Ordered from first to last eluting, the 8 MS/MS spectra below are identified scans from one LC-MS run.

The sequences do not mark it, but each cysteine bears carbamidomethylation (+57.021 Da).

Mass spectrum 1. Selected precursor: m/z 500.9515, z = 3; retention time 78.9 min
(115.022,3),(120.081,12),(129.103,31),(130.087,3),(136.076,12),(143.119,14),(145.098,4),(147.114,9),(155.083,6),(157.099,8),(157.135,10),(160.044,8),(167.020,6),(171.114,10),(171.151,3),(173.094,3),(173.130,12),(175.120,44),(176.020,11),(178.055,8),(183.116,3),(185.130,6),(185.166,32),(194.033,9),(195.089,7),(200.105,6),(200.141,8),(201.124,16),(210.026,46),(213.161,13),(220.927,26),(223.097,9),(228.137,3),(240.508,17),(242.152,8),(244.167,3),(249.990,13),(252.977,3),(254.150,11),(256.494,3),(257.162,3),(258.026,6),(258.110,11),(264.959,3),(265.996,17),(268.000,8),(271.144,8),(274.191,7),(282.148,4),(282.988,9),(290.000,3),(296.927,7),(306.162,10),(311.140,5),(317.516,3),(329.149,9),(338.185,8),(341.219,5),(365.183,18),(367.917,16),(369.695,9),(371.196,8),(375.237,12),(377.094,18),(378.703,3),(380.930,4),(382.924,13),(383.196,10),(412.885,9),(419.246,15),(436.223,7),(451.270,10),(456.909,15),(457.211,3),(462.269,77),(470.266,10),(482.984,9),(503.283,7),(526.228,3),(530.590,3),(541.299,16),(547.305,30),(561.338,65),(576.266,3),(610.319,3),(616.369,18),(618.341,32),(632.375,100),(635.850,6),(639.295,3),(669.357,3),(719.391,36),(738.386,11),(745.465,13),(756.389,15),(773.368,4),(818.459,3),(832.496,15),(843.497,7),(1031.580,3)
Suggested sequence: VLQEAQSLAVSTVR
Est. probability: 99%
Other contenders: none
Mass error: +1.3 ppm | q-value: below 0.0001
Annotation:
175.12 y1+
185.17 a2+
213.16 b2+
257.16 y2-NH3+
274.19 y2+
329.15 int(QEA)
341.22 b3+
371.20 int(LQE)
375.24 y3+
462.27 y4+
470.27 b4+
541.30 b5+
561.34 y5+
632.38 y6+
635.85 y12-H2O++
669.36 b6+
738.39 b7-H2O+
745.47 y7+
756.39 b7+
832.50 y8+
1031.58 y10+

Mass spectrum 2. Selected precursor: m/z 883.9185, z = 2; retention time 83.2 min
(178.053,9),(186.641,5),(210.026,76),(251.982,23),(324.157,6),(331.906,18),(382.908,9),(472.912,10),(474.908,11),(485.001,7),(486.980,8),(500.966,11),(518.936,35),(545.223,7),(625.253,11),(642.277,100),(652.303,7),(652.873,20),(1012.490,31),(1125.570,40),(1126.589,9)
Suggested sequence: VSAQHEVNFLPPEAND
Est. probability: 90%
Other contenders: none
Mass error: -2.6 ppm | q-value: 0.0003
Annotation:
324.16 int(PPE)
545.22 y5+
625.25 y6-NH3+
642.28 y6+
652.30 b6+
1012.49 b9+
1125.57 b10+

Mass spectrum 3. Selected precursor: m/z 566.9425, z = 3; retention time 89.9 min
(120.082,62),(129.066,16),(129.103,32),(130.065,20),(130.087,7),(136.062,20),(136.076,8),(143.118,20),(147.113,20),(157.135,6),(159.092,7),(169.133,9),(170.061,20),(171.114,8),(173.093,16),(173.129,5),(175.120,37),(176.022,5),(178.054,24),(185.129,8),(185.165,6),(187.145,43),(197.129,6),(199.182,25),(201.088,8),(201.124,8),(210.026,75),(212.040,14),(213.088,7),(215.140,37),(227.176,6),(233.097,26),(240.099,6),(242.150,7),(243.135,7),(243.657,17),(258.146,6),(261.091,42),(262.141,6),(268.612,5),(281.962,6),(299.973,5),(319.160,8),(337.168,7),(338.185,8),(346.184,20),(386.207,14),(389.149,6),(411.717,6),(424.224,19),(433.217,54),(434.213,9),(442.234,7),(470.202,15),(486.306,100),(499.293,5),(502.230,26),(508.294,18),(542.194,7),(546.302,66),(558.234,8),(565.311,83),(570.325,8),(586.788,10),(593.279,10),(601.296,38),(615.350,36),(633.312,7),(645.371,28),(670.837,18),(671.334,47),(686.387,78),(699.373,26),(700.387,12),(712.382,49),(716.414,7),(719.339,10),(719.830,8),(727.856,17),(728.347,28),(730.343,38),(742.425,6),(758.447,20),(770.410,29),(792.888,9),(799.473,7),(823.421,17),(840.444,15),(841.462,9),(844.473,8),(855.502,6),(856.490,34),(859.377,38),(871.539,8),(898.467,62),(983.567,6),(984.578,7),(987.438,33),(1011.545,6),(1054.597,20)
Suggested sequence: SREEVEEQFGGLYR
Est. probability: 99%
Other contenders: none
Mass error: +2.8 ppm | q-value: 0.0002
Annotation:
120.08 imm(F)
136.08 imm(Y)
175.12 y1+
338.19 y2+
502.23 b4+
508.29 y4+
565.31 y5+
601.30 b5+
712.38 y6+
719.34 y12-H2O++
719.83 y12-NH3++
728.35 y12++
730.34 b6+
823.42 y7-NH3+
840.44 y7+
859.38 b7+
987.44 b8+
Likely co-fragmented peptide: KALDAAEAAGLAEPLTR [z=3] - y4+ 486.31, b5+ 499.29, b6+ 570.33, y5+ 615.35, y6+ 686.39, b7+ 699.37, b8+ 770.41, y7+ 799.47, y8+ 856.49, b10+ 898.47

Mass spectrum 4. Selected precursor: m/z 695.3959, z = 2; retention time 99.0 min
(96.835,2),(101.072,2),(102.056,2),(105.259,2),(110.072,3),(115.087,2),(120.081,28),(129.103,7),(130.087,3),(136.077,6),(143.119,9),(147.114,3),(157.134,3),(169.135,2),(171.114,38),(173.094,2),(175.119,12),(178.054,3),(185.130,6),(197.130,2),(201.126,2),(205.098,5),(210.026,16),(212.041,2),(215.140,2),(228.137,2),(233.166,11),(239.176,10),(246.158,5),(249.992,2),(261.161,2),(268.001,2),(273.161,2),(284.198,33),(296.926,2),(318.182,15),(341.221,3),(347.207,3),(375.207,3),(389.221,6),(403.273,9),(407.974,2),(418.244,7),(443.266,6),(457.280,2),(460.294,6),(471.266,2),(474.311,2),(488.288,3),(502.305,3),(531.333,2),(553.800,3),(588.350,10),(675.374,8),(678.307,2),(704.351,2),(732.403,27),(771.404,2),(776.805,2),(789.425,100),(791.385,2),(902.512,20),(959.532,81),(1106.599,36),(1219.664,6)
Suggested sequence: VALFGLGGSGIATAR
Est. probability: 99%
Other contenders: none
Mass error: -0.3 ppm | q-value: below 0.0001
Annotation:
120.08 imm(F)
143.12 a2+
157.13 int(AL-CO)
171.11 b2+
173.09 int(AT)
175.12 y1+
185.13 int(AL)
205.10 int(FG)
228.14 int(GLG)
233.17 int(LF-CO)
246.16 y2+
261.16 int(LF)
284.20 b3+
318.18 int(LFG)
347.21 y3+
375.21 int(FGLG)
389.22 int(ALFG)
418.24 y4+
460.29 a5+
471.27 y11-H2O++
488.29 b5+
531.33 y5+
553.80 y12++
588.35 y6+
675.37 y7+
732.40 y8+
771.40 y9-H2O+
789.43 y9+
902.51 y10+
959.53 y11+
1106.60 y12+

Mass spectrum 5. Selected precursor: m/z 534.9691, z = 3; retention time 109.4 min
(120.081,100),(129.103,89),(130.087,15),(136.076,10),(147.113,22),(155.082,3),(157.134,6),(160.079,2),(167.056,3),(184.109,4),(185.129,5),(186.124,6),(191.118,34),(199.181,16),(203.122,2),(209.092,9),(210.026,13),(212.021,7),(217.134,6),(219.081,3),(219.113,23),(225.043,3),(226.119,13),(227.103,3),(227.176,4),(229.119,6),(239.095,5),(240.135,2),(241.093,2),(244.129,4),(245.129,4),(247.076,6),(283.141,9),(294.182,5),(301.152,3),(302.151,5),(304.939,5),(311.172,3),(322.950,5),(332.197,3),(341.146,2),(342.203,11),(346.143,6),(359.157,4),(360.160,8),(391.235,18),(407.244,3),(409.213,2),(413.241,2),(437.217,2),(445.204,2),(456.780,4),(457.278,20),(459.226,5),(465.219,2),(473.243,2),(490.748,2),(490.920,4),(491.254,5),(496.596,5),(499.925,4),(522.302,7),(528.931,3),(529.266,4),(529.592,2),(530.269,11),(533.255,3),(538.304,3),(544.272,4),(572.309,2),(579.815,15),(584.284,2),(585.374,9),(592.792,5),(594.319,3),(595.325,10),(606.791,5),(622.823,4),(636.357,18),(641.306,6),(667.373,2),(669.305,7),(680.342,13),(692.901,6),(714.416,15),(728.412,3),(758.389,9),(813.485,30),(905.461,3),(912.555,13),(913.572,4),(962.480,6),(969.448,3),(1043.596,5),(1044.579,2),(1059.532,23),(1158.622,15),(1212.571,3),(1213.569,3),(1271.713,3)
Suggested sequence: FAIIDMVVEKPNVK
Est. probability: 99%
Other contenders: none
Mass error: +0.2 ppm | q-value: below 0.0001
Annotation:
120.08 imm(F)
129.10 y1-H2O+
130.09 y1-NH3+
147.11 y1+
157.13 int(AI-CO)
185.13 int(AI)
191.12 a2+
199.18 int(II-CO)
219.08 int(DM-CO)
219.11 b2+
227.18 int(II)
229.12 int(ID)
247.08 int(DM)
311.17 int(PNV)
332.20 b3+
342.20 int(IID)
346.14 int(DMV)
360.16 int(IDM)
407.24 y7++
413.24 int(AIID)
456.78 y8++
457.28 y4+
459.23 int(IDMV)
473.24 int(IIDM)
522.30 y9++
579.82 y10++
585.37 y5+
636.36 y11++
692.90 y12++
714.42 y6+
728.41 y13++
813.49 y7+
912.56 y8+
1043.60 y9+
1158.62 y10+
1271.71 y11+
Likely co-fragmented peptide: DKDGKPGFYGFPFK [z=3] - b2+ 244.13, y2+ 294.18, b3+ 359.16, y3+ 391.24, y4+ 538.30, b5+ 544.27, y5+ 595.33, y6+ 758.39, y7+ 905.46, y8+ 962.48, y9+ 1059.53, b11+ 1212.57

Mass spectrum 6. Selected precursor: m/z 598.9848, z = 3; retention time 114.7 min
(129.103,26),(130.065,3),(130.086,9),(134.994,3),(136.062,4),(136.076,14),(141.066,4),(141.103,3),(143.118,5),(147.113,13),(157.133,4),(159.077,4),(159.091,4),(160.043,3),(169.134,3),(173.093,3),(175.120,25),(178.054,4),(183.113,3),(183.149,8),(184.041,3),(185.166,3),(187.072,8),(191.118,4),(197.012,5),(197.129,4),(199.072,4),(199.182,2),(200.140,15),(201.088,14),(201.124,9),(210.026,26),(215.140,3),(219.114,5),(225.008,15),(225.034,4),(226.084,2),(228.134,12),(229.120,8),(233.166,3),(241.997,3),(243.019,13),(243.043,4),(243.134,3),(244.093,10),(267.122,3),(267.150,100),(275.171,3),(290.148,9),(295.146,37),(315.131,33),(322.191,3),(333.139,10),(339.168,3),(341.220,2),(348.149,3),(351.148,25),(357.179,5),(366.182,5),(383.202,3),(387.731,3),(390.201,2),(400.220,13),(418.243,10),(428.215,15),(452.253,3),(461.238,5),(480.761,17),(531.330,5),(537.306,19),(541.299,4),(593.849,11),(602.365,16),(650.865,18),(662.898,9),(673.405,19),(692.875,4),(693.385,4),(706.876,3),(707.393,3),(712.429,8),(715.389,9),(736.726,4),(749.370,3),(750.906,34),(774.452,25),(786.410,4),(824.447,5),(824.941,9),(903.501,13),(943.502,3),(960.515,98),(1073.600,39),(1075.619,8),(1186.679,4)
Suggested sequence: FFAENLLGETAALKDR
Est. probability: 99%
Other contenders: none
Mass error: +0.8 ppm | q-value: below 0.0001
Annotation:
159.08 int(GE-CO)
173.09 int(TA)
175.12 y1+
187.07 int(GE)
191.12 int(FA-CO)
200.14 int(NL-CO)
201.09 int(AE)
219.11 int(FA)
226.08 int(EN-H2O)
228.13 int(NL)
244.09 int(EN)
267.15 a2+
290.15 y2+
295.15 b2+
315.13 int(AEN)
339.17 int(ENL-H2O)
341.22 int(NLL)
357.18 int(ENL)
366.18 b3+
387.73 y7++
418.24 y3+
428.22 int(AENL)
452.25 y8++
480.76 y9++
531.33 y4+
537.31 y10++
593.85 y11++
602.37 y5+
650.87 y12++
673.41 y6+
706.88 y13-NH3++
715.39 y13++
750.91 y14++
774.45 y7+
824.45 y15++
903.50 y8+
943.50 y9-NH3+
960.52 y9+
1073.60 y10+
1186.68 y11+

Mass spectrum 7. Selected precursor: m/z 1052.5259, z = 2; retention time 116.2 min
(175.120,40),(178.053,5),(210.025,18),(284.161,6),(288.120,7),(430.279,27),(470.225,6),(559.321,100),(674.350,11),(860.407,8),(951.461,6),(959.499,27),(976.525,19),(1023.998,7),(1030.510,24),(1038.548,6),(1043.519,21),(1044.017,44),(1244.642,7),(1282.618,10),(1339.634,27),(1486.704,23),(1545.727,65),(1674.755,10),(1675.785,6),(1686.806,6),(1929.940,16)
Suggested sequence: GETLSIFGPWRGEDEALAR
Est. probability: 90%
Other contenders: none
Mass error: -0.6 ppm | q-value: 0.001
Annotation:
175.12 y1+
288.12 b3+
430.28 y4+
470.23 b5-H2O+
559.32 y5+
674.35 y6+
860.41 y8+
959.50 y17++
1043.52 precursor-H2O++
1044.02 precursor-NH3++
1244.64 b11+
1282.62 y11-NH3+
1339.63 y12-NH3+
1486.70 y13-NH3+
1545.73 b14+
1686.81 y15-NH3+
1929.94 b18+

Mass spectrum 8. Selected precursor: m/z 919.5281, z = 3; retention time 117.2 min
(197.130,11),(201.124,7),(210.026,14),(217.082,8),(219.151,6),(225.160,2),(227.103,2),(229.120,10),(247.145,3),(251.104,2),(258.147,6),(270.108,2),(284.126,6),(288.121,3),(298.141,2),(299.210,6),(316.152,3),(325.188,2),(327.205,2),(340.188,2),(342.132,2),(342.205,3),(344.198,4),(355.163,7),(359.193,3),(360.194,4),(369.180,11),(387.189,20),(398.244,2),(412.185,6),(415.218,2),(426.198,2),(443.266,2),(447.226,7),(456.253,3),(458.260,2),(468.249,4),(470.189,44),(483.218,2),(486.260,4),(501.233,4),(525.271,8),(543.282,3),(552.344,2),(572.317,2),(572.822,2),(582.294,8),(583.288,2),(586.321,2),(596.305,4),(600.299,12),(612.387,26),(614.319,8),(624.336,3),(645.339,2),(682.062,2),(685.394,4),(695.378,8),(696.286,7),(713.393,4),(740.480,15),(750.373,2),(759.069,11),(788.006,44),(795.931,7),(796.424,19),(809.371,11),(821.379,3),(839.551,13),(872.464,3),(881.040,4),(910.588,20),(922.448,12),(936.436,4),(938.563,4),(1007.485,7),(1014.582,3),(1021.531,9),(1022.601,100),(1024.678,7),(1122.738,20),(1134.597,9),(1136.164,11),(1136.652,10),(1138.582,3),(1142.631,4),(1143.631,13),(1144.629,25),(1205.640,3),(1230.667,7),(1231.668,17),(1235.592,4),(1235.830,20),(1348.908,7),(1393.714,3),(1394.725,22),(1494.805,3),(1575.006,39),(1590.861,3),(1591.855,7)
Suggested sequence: VASEVGGIPADADPEIIVIAVKPQVIR
Est. probability: 99%
Other contenders: none
Mass error: +5.1 ppm | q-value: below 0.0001
Annotation:
201.12 int(EV-CO)
217.08 int(SE)
227.10 int(PE)
229.12 int(EV)
258.15 b3+
270.11 int(ASE-H2O)
284.13 int(PAD)
288.12 int(ASE)
298.14 int(SEV-H2O)
299.21 int(AVK)
316.15 int(SEV)
325.19 int(PQV)
327.21 int(VGGI)
340.19 int(PEI)
342.13 int(DPE)
355.16 int(PADA)
359.19 a4+
369.18 b4-H2O+
387.19 b4+
458.26 a5+
468.25 b5-H2O+
470.19 int(PADAD)
486.26 b5+
525.27 b6-H2O+
543.28 b6+
552.34 int(PEIIV)
582.29 b7-H2O+
600.30 b7+
612.39 y5+
685.39 a8+
695.38 b8-H2O+
713.39 b8+
740.48 y6+
788.01 y14++
839.55 y7+
881.04 y16++
910.59 y8+
938.56 y17++
1022.60 y19++
1122.74 y10+
1136.16 y22++
1235.83 y11+
1348.91 y12+
1575.01 y14+

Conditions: The digestion used trypsin. MS used: Q Exactive.